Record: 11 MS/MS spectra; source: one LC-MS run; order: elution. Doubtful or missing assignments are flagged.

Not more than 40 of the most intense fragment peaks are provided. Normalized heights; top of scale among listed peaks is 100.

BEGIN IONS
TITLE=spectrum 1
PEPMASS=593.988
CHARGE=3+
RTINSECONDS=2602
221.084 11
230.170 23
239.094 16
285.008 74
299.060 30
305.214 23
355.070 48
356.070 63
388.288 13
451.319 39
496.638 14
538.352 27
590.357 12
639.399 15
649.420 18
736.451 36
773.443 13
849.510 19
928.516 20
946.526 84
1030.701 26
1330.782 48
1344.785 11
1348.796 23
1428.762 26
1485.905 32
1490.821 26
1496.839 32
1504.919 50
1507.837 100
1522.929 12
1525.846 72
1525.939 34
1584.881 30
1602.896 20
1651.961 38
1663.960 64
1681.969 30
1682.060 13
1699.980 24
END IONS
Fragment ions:
mz,ion
451.319,y1
538.352,y2
639.399,y3
736.451,y4
590.357,b2
773.443,b4-NH3
946.526,b6-H3PO4
305.214,whole tag
Matches: {"(+304.21)-REISSS(+79.97)PTSK(+304.21)": 0.80, "(+304.21)-REISS(+79.97)SPTSK(+304.21)": 0.15, "(+304.21)-REIS(+79.97)SSPTSK(+304.21)": 0.05}
Positional isomers that this scan does not fully resolve.

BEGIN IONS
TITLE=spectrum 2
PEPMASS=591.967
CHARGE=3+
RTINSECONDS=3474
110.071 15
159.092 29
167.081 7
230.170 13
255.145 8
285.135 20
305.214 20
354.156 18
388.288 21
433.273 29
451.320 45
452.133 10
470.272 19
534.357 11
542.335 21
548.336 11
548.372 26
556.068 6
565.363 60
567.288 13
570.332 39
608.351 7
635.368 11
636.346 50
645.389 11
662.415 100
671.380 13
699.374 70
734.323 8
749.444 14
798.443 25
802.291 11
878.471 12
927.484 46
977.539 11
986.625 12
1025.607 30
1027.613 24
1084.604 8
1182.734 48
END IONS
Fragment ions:
mz,ion
470.272,y4
734.323,y6
433.273,b1
570.332,b2
699.374,b3
798.443,b4
927.484,b5
255.145,y2-NH3
636.346,y6-H3PO4
878.471,y8-H3PO4
977.539,y9-H3PO4
542.335,a2
671.380,a3
110.071,imm(H)
305.214,whole tag
Matches: {"(+304.21)-QHEVEIPS(+79.97)PTPR": 0.98}
Matched intensity: 40%

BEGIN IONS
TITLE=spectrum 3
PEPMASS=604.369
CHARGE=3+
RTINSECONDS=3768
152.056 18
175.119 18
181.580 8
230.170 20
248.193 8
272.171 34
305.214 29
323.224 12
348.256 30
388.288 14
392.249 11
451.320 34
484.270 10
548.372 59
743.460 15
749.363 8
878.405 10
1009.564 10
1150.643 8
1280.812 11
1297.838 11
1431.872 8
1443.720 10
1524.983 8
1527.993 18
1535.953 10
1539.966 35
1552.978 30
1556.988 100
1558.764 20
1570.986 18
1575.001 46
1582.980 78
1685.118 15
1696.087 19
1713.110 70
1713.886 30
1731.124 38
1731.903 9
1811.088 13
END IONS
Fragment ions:
mz,ion
451.320,y1
548.372,y2
1150.643,b7
1431.872,y9-H2O
743.460,b4-H3PO4
1811.088,parent
305.214,whole tag
Matches: {"(+304.21)-GRRS(+79.97)PVLLPK(+304.21)": 0.90}
Matched intensity: 17%

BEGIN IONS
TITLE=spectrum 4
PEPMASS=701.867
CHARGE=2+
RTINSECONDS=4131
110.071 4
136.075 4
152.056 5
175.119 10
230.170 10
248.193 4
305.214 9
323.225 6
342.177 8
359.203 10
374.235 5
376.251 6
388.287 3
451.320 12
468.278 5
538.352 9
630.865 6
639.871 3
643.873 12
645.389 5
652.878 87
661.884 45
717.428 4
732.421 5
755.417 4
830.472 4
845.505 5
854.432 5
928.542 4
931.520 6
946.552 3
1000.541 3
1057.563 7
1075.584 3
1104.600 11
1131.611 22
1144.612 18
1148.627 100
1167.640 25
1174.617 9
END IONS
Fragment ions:
mz,ion
175.119,y1
359.203,y3
830.472,y8
931.520,y9
342.177,y3-NH3
732.421,b5-H3PO4
845.505,b6-H3PO4
946.552,b7-H3PO4
652.878,parent-H3PO4²⁺
305.214,whole tag
Matches: {"(+304.21)-S(+79.97)TGSLLTPSR": 0.98}
Matched intensity: 29%

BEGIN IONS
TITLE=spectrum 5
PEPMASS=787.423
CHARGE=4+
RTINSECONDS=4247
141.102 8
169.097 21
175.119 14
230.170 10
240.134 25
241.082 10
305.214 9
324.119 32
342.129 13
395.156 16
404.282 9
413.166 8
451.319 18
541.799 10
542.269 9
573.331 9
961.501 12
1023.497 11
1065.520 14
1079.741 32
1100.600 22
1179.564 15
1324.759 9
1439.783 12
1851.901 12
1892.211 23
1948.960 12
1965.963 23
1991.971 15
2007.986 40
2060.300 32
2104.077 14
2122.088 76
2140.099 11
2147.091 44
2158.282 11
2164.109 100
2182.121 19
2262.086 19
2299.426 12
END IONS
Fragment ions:
mz,ion
451.319,y1
1079.741,y4
2158.282,y11
1892.211,y9-H3PO4
2060.300,y11-H3PO4
2299.426,y14-H3PO4
241.082,b2-H3PO4
342.129,b3-H3PO4
413.166,b4-H3PO4
305.214,whole tag
Matches: {"(+42.01)-S(+79.97)ETAPAAPAAPAPAEK(+304.21)T(+79.97)PVK(+304.21)K(+304.21)": 0.55, "(+42.01)-SET(+79.97)APAAPAAPAPAEK(+304.21)T(+79.97)PVK(+304.21)K(+304.21)": 0.35}
Positional isomers that this scan does not fully resolve.

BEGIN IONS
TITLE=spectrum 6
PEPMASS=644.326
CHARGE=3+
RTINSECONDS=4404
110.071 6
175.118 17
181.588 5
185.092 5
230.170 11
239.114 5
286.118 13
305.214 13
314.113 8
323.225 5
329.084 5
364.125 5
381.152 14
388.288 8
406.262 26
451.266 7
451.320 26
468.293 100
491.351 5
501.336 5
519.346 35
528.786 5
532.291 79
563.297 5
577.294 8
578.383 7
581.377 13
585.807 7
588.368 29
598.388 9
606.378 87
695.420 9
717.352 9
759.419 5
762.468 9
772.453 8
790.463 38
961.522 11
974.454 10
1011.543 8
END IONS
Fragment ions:
mz,ion
175.118,y1
532.291,y4
759.419,y6
406.262,b1
519.346,b2
606.378,b3
790.463,b5
468.293,y4-CH4SO
581.377,y5-CH4SO
695.420,y6-CH4SO
501.336,b2-H2O
588.368,b3-H2O
772.453,b5-H2O
491.351,a2
578.383,a3
762.468,a5
185.092,int(SP)
305.214,whole tag
Matches: {"(+304.21)-TISPSTS(+79.97)NNIPLM(+15.99)R": 0.80, "(+304.21)-TISPST(+79.97)SNNIPLM(+15.99)R": 0.10, "(+304.21)-TISPS(+79.97)TSNNIPLM(+15.99)R": 0.10}
Positional isomers that this scan does not fully resolve.

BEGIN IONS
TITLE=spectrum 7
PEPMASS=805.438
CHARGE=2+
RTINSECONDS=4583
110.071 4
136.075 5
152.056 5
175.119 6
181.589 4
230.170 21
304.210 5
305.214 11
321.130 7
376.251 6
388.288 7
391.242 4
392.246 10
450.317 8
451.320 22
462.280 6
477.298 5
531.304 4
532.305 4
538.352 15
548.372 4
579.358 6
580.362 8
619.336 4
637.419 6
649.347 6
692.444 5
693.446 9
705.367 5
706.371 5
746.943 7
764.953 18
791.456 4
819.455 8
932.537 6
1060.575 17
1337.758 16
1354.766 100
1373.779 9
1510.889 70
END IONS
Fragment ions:
mz,ion
451.320,y1
580.362,y2
693.446,y3
392.246,b1
532.305,b3-H3PO4
619.336,b4-H3PO4
706.371,b5-H3PO4
819.455,b6-H3PO4
932.537,b7-H3PO4
305.214,whole tag
Matches: {"(+304.21)-SAS(+79.97)SSLLEK(+304.21)": 0.70, "(+304.21)-SASS(+79.97)SLLEK(+304.21)": 0.15, "(+304.21)-SASSS(+79.97)LLEK(+304.21)": 0.10}
Positional isomers that this scan does not fully resolve.

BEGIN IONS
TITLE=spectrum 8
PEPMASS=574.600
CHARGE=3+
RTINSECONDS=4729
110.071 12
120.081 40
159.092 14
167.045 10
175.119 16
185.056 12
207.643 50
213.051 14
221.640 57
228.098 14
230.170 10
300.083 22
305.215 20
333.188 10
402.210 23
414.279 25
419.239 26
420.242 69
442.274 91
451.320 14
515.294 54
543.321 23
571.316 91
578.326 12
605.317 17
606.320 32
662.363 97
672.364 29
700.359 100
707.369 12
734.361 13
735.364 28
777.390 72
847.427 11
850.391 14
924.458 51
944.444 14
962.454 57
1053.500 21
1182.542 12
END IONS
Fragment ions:
mz,ion
175.119,y1
333.188,y3
442.274,b1
221.640,b1²⁺
571.316,b2
700.359,b3
847.427,b4
962.454,b5
402.210,y4-H3PO4
515.294,y5-H3PO4
662.363,y6-H3PO4
777.390,y7-H3PO4
924.458,y8-H3PO4
1053.500,y9-H3PO4
1182.542,y10-H3PO4
944.444,b5-H2O
414.279,a1
543.321,a2
672.364,a3
110.071,imm(H)
120.081,imm(F)
305.215,whole tag
Matches: {"(+304.21)-HEEFDFIS(+79.97)GTR": 0.95}
Matched intensity: 71%

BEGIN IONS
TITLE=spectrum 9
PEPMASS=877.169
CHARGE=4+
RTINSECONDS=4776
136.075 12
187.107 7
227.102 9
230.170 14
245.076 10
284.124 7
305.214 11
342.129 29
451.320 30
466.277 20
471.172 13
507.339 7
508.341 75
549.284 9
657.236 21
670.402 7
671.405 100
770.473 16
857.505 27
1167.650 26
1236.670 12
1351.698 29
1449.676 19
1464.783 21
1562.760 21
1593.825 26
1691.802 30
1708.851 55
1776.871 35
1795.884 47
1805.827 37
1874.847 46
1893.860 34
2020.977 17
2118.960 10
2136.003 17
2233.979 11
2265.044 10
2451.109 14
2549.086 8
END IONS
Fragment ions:
mz,ion
451.320,y1
508.341,y2
671.405,y3
770.473,y4
857.505,y5
549.284,b2
1167.650,b5
1449.676,b7
1562.760,b8
1691.802,b9
1893.860,b11
1236.670,b6-H3PO4
1351.698,b7-H3PO4
1464.783,b8-H3PO4
1593.825,b9-H3PO4
1708.851,b10-H3PO4
1795.884,b11-H3PO4
187.107,int(VS)
227.102,int(PE)
245.076,int(ED)
342.129,int(PED)
471.172,int(PEDE)
657.236,int(PEDEAD)
136.075,imm(Y)
305.214,whole tag
Matches: {"(+304.21)-EDK(+304.21)ADS(+79.97)DLEDSPEDEADVSVYGK(+304.21)": 0.98}
Matched intensity: 73%

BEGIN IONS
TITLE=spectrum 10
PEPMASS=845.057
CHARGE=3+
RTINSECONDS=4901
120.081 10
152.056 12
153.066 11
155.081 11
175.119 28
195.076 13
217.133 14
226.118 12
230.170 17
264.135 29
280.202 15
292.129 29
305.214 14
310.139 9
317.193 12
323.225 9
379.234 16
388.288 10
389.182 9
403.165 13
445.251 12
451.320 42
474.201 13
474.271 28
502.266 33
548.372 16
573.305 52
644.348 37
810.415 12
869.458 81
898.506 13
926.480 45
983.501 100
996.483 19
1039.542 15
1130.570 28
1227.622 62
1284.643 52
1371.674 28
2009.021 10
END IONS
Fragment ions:
mz,ion
175.119,y1
317.193,y3
445.251,y4
573.305,y5
644.348,y6
869.458,y8
926.480,y9
983.501,y10
1130.570,y11
1227.622,y12
1284.643,y13
1371.674,y14
310.139,b3-H3PO4
155.081,int(GP)
226.118,int(PQ)
379.234,int(PPLA)
389.182,int(SGPF)
403.165,int(PTGM(+15.99))
474.201,int(PTGM(+15.99)A)
120.081,imm(F)
Matches: {"(+42.01)-ST(+79.97)PPLAPTGM(+15.99)ASGPFGGPQAQQAAR": 0.65, "(+42.01)-S(+79.97)TPPLAPTGM(+15.99)ASGPFGGPQAQQAAR": 0.20, "(+42.01)-STPPLAPT(+79.97)GM(+15.99)ASGPFGGPQAQQAAR": 0.10}
Positional isomers that this scan does not fully resolve.

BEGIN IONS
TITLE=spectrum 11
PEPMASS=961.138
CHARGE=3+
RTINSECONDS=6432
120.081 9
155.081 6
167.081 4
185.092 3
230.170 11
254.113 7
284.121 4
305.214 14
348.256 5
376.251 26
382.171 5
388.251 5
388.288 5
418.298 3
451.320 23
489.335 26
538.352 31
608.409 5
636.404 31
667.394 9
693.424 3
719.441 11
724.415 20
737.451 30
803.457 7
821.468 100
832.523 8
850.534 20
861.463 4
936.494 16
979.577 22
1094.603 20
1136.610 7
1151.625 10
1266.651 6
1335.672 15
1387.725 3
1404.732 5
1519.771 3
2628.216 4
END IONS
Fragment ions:
mz,ion
451.320,y1
538.352,y2
667.394,y3
724.415,y4
821.468,y5
936.494,y6
1136.610,y8
376.251,b1
489.335,b2
636.404,b3
737.451,b4
850.534,b5
979.577,b6
1094.603,b7
1151.625,b8
1266.651,b9
803.457,y5-H2O
719.441,b4-H2O
832.523,b5-H2O
1335.672,b10-H3PO4
1519.771,b12-H3PO4
348.256,a1
608.409,a3
155.081,int(PG)
167.081,int(PS-H2O)
185.092,int(PS)
120.081,imm(F)
305.214,whole tag
Matches: {"(+304.21)-ALFTLEDGDS(+79.97)PSQSLDPGESK(+304.21)": 0.90, "(+304.21)-ALFTLEDGDSPS(+79.97)QSLDPGESK(+304.21)": 0.05}
Positional isomers that this scan does not fully resolve.
Matched intensity: 89%

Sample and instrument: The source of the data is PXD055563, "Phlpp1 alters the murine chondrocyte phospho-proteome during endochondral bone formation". Species of origin: Mus musculus. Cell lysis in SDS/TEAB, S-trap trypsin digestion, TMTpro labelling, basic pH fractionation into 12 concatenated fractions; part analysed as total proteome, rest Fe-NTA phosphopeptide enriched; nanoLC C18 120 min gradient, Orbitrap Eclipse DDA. The sample: material: chondrocytes; extract: phosphopeptide enriched (Fe-NTA); fraction: 09. enzyme=trypsin.